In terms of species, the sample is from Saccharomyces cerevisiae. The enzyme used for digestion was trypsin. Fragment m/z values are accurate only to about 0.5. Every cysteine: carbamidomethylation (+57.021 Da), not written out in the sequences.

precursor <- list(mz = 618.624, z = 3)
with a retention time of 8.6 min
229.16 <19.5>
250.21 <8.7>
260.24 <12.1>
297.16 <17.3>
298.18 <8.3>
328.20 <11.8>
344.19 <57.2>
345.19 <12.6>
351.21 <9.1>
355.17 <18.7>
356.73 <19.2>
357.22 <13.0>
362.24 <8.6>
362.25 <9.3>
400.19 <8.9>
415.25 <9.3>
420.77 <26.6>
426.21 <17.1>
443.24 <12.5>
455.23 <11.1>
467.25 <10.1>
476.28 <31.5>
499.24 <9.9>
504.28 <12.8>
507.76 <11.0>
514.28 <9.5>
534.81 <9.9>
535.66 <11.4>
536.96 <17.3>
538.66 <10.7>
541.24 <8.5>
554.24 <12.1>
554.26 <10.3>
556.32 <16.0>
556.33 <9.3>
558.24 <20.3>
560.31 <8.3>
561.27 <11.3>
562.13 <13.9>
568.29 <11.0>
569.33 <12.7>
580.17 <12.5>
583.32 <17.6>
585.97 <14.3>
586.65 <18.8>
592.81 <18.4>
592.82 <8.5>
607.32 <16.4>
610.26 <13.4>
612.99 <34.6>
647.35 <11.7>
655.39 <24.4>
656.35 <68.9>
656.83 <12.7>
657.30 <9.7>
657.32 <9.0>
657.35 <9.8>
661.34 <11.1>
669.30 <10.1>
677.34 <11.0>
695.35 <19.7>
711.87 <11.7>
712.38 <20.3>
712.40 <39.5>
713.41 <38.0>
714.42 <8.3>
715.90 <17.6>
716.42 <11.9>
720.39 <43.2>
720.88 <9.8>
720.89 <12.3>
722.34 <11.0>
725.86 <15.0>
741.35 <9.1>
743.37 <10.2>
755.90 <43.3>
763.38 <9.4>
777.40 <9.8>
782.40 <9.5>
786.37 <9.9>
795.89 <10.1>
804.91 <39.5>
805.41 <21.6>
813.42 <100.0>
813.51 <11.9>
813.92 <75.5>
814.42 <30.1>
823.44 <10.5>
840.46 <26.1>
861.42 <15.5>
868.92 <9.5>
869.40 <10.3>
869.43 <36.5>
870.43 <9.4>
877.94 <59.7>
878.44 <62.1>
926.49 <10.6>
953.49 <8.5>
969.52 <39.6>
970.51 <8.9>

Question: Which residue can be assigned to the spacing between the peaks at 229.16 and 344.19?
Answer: For a gap of 115.03, the match is aspartate (D), with residue mass 115.03.

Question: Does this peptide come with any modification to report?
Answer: Negative.

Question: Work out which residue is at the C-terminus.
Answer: It is lysine (K).

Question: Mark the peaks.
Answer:
  362.25 y3
  499.24 y4
  556.32 y5
  655.39 y6
  712.40 y7
  840.46 y8
  420.77 y8^2+
  969.52 y9
  534.81 y10^2+
  656.35 y12^2+
  720.39 y13^2+
  755.90 y14^2+
  813.42 y15^2+
  877.94 y16^2+
  229.16 b2
  344.19 b3
  415.25 b4
  786.37 b7
  443.24 b8^2+
  507.76 b9^2+
  695.35 y7-NH3
  612.99 precursor-H2O^3+
  970.51 y9 13C

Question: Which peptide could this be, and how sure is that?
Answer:
  VEDAQQDVEQGVGHTNK: 99%